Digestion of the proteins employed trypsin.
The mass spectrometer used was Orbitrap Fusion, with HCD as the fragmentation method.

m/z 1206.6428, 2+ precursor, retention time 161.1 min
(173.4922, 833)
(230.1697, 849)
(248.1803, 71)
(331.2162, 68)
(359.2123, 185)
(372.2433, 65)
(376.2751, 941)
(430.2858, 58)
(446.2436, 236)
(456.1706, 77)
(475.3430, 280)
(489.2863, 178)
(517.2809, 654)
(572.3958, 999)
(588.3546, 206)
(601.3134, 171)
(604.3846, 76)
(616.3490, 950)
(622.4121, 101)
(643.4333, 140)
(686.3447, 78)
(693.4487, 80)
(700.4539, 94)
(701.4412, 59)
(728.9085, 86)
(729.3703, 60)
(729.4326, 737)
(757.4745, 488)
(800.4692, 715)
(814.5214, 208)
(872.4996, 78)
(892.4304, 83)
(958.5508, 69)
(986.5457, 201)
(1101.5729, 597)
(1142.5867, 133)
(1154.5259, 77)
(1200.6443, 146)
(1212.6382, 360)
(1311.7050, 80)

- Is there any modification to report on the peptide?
  Yes. To report: a TMT 6/10/11-plex tag on the N-terminus and a TMT 6/10/11-plex tag on K19.

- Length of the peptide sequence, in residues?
  The peptide has 19 residues.

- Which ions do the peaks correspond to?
  376.2751 -> y1 +K(tmt), 475.3430 -> y2 +V, 572.3958 -> y3 +P, 643.4333 -> y4 +A, 700.4539 -> y5 +G, 757.4745 -> y6 +G, 872.4996 -> y7 +D, 1212.6382 -> y10 +PEN, 1311.7050 -> y11 +V, 359.2123 -> b1 +(tmt)-E, 446.2436 -> b2 +S, 517.2809 -> b3 +A, 616.3490 -> b4 +V, 729.4326 -> b5 +L, 800.4692 -> b6 +A, 986.5457 -> b7 +W, 1101.5729 -> b8 +D, 1200.6443 -> b9 +V, 331.2162 -> a1, 489.2863 -> a3, 588.3546 -> a4, 701.4412 -> a5, 958.5508 -> a7, 456.1706 -> int. PEND, 230.1697 -> whole tag

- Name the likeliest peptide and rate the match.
    (tmt)-ESAVLAWDVPENDGGAPVK(tmt) [near certain, 99%]